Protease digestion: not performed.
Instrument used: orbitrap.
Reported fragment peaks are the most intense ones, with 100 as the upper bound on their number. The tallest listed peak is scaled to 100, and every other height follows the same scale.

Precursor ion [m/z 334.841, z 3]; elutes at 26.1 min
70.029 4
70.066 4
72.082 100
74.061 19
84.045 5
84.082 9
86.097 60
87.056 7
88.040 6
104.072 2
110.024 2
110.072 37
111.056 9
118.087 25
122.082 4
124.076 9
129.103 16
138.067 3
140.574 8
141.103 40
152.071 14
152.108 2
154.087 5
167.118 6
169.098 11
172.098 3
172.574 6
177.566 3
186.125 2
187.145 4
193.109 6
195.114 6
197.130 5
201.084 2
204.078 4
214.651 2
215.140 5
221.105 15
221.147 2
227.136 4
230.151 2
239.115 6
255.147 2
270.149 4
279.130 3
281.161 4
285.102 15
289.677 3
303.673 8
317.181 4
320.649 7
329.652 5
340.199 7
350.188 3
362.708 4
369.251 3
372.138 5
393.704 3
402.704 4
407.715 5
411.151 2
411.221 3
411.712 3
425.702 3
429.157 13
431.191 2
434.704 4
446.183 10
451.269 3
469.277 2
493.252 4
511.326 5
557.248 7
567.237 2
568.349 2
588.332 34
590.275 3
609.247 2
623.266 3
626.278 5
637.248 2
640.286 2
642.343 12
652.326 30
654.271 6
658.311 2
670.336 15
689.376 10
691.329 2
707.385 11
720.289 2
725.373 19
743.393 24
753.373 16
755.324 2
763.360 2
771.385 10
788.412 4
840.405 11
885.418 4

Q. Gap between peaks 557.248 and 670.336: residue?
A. The difference is 113.088, which corresponds to leucine or isoleucine (L/I), residue mass 113.084.

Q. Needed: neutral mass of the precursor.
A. Result 1001.501 Da; calc: (m/z − 1.00728) × 3.

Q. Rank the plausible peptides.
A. {"HM(+15.99)SGKLTNV": "firm, 99%"}

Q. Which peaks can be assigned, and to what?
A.
ion	m/z
V immonium	72.082
T immonium	74.061
K-NH3 immonium	84.082
L/I immonium	86.097
N immonium	87.056
H immonium	110.072
y1	118.087
b3-H2O(2+)	177.566
b2-CH4SO	221.105
b5(2+)	279.130
b2	285.102
b3	372.138
b4-H2O	411.151
b4	429.157
b8-NH3(2+)	434.704
b5-CH4SO	493.252
b5	557.248
a6	642.343
b6-H2O	652.326
b6	670.336
b7-CH4SO	707.385
a7	743.393
b7-H2O	753.373
b7	771.385
b8	885.418

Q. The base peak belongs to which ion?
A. At m/z 72.082 the ion is V immonium, which denotes the immonium ion of valine.